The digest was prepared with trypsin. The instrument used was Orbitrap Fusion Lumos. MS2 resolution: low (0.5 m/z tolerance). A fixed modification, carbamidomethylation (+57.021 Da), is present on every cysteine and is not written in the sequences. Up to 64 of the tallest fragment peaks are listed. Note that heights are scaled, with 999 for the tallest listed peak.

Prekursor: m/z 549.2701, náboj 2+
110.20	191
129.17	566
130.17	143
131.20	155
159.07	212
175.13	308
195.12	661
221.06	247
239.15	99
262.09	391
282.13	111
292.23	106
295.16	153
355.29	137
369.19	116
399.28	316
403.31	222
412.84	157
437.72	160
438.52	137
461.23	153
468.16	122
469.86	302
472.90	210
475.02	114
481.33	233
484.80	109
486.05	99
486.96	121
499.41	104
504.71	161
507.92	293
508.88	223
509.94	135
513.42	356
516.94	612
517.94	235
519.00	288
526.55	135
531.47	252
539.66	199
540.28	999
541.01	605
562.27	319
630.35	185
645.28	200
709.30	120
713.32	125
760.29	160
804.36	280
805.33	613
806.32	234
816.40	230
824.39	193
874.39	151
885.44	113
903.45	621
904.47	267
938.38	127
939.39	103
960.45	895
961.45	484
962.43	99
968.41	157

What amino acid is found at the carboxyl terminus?
Arginine [R].

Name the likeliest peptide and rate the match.
HGSGESSAPLR
Est. probability: 99%

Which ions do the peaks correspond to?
{"175.13": "y1", "195.12": "b2", "282.13": "b3", "468.16": "b5", "540.28": "p-H2O++", "630.35": "y6", "713.32": "b8", "816.40": "y8", "885.44": "y9-H2O", "903.45": "y9", "904.47": "y9 isotope", "960.45": "y10", "961.45": "y10 isotope"}